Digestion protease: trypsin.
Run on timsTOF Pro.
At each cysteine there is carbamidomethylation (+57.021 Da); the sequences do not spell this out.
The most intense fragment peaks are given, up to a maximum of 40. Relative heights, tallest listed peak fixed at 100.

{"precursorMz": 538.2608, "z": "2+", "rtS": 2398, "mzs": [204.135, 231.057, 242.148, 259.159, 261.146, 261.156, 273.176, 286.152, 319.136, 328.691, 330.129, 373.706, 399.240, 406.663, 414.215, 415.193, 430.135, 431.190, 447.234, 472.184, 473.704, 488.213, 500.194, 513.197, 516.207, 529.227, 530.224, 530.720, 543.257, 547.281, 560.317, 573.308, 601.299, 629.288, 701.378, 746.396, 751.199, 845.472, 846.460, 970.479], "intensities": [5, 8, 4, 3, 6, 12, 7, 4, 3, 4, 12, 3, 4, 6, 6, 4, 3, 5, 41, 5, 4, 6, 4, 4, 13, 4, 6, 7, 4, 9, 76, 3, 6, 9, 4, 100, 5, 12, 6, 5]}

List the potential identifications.
DDVWLWGGK (high, 90%)

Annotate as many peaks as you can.
204.135 is y2 | 261.156 is y3 | 286.152 is int. VW | 330.129 is b3 | 373.706 is y6(2+) | 399.240 is int. VWL | 414.215 is int. LWGG | 447.234 is y4 | 488.213 is a4 | 516.207 is b4 | 560.317 is y5 | 601.299 is a5 | 629.288 is b5 | 746.396 is y6 | 845.472 is y7

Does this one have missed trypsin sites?
Zero missed sites.